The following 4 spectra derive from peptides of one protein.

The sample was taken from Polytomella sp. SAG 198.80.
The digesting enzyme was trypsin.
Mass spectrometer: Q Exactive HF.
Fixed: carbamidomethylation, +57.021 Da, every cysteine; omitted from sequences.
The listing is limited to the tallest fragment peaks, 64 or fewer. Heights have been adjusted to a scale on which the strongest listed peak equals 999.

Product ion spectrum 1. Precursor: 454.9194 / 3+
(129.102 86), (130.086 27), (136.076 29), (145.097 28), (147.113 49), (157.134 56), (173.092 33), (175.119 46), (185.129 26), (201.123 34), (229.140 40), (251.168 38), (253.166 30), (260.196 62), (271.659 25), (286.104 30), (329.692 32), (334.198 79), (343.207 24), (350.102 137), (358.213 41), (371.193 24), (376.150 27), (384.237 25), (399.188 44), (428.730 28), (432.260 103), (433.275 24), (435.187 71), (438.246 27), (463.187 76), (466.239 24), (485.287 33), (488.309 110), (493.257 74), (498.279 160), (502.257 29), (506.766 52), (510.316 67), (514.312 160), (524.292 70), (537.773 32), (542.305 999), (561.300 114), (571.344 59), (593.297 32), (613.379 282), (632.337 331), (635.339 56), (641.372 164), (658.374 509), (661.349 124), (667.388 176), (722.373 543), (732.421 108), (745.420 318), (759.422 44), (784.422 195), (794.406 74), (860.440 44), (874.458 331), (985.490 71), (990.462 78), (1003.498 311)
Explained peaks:
542.305 → b5
722.373 → y6
658.374 → y6-CH4SO
613.379 → a6
641.372 → b6
514.312 → a5
350.102 → internal SM[Oxidation]D
488.309 → y4
129.102 → y1-H2O
990.462 → b9
463.187 → internal SM[Oxidation]DI
524.292 → b5-H2O
260.196 → y2
571.344 → y5-CH4SO
635.339 → y5
147.113 → y1
860.440 → y8-H2O
485.287 → b4
253.166 → b2-NH3
130.086 → y1-NH3
376.150 → internal M[Oxidation]DI
384.237 → b3
271.659 → b5^2
Candidates, best first: {"IRNTGVSM[Oxidation]DILK": "confident"}

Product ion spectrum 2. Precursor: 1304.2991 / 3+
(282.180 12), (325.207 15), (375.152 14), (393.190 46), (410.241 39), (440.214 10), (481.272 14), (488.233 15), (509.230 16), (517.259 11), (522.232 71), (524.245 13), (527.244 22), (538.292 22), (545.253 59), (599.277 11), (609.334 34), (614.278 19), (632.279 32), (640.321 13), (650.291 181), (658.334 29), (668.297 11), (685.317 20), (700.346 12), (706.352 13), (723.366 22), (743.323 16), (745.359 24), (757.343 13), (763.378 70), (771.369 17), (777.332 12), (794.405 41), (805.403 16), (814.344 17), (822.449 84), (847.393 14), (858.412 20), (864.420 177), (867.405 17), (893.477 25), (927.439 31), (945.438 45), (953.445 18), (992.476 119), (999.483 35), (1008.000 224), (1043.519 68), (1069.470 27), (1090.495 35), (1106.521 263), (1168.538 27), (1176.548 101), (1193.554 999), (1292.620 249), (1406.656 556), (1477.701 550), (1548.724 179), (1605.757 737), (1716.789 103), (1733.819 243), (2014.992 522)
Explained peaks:
1193.554 → y10
1605.757 → y15
1406.656 → y12
1477.701 → y13
2014.992 → y19
1106.521 → y9
1292.620 → y11
1733.819 → y16
1008.000 → y19^2
650.291 → y5
1548.724 → y14
864.420 → y7
992.476 → y8
1716.789 → y16-NH3
522.232 → y4
763.378 → y6
1043.519 → y20^2
545.253 → b6
393.190 → y3
945.438 → b10
410.241 → internal PALQ
1090.495 → b11-H2O
999.483 → y19-NH3^2
632.279 → y5-H2O
927.439 → b10-H2O
658.334 → b7
745.359 → b8
527.244 → b6-H2O
858.412 → y16-H2O^2
867.405 → y16^2
488.233 → y8-NH3^2
375.152 → internal SSEA
847.393 → y7-NH3
640.321 → b7-H2O
282.180 → internal PAL
517.259 → a6
Candidates, best first: {"GISSEAISEAYSAFQQGVAPALQGAANVSNQTIQESMR": "confident"}

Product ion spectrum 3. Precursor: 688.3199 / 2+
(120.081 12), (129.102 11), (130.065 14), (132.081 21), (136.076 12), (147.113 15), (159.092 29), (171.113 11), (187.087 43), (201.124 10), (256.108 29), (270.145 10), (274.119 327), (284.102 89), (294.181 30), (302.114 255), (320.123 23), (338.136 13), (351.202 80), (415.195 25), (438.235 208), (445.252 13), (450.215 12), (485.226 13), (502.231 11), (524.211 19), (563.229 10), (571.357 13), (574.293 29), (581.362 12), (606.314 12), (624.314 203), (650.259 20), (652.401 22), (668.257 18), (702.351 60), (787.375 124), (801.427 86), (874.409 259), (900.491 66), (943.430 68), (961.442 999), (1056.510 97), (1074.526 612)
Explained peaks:
961.442 → y8
1074.526 → y9
274.119 → a2
874.409 → y7
302.114 → b2
438.235 → y4
624.314 → y5
787.375 → y6
1056.510 → y9-H2O
284.102 → b2-H2O
351.202 → y3
943.430 → y8-H2O
294.181 → y2
159.092 → immonium W
415.195 → b3
320.123 → internal SSY-H2O
524.211 → internal SSYW
147.113 → y1
338.136 → internal SSY
120.081 → immonium F
136.076 → immonium Y
502.231 → b4
129.102 → y1-H2O
201.124 → internal LS
Candidates, best first: {"DWLSSYWSGFK": "confident"}

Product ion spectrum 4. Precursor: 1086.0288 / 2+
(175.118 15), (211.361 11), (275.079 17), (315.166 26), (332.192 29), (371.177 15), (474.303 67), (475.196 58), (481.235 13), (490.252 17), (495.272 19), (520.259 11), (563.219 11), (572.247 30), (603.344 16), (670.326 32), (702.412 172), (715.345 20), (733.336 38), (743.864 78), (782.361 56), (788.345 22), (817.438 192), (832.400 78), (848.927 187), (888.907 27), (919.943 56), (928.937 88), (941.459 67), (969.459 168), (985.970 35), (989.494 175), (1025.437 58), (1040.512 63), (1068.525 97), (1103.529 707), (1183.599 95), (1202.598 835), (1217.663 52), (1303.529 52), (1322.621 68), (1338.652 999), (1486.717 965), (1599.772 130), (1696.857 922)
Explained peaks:
1486.717 → y13
1696.857 → y15
1202.598 → y11
1103.529 → y10
817.438 → y7
848.927 → y15^2
989.494 → y9
702.412 → y6
969.459 → b8
1068.525 → b9
832.400 → b7
743.864 → y13^2
1322.621 → y12-NH3
474.303 → y4
941.459 → a8
475.196 → b4
919.943 → y16-H2O^2
985.970 → y17^2
670.326 → y12^2
572.247 → b5
315.166 → b3
495.272 → internal PIFH
275.079 → internal NC
603.344 → y5
371.177 → internal CPI
175.118 → y1
Candidates, best first: {"SLNCPIFHVNGDDVESVIR": "confident"}

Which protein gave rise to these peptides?
2-oxoglutarate dehydrogenase, mitochondrial (PPAR00522_LOCUS21743, A0A7S0YTI5, Polytomella parva).

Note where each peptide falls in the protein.
GISSEAISEAYSAFQQGVAPALQGAANVSNQTIQESMR (81-118), SLNCPIFHVNGDDVESVIR (453-471), DWLSSYWSGFK (568-578), IRNTGVSMDILK (586-597).

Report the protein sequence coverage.
Of the 1027 residues in the protein, the peptides cover 80, or 8%.